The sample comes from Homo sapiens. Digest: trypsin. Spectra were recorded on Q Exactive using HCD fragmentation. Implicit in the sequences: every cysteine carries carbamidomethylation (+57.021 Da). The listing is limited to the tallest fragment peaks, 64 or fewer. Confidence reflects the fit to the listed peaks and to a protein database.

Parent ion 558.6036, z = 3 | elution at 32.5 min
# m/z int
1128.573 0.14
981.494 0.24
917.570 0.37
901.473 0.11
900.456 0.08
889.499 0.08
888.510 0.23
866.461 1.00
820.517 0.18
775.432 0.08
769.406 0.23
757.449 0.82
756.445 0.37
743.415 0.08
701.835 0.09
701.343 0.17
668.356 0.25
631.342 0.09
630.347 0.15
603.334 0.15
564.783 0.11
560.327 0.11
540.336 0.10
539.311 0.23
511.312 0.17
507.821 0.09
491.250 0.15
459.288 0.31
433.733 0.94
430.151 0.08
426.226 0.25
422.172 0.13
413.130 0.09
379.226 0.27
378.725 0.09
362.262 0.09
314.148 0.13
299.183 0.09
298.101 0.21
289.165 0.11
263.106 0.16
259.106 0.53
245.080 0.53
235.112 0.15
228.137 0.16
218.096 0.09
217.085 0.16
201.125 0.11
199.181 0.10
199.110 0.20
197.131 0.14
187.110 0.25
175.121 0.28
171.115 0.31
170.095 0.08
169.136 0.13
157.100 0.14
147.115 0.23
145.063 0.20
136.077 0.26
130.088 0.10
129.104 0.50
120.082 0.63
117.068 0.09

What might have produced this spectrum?
1) SGNMGVFDPTEIHNR - firm, 99%

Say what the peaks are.
175.121: y1 | 289.165: y2 | 426.226: y3 | 539.311: y4 | 668.356: y5 | 769.406: y6 | 866.461: y7 | 433.733: y7²⁺ | 981.494: y8 | 491.250: y8²⁺ | 564.783: y9²⁺ | 145.063: b2 | 259.106: b3 | 117.068: a2 | 120.082: Imm-F

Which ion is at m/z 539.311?
That peak, m/z 539.311, is y4: the last 4 residues (IHNR), charge 1+.

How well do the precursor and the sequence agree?
Compared with the calculated m/z (558.5949), the error amounts to +15.6 ppm.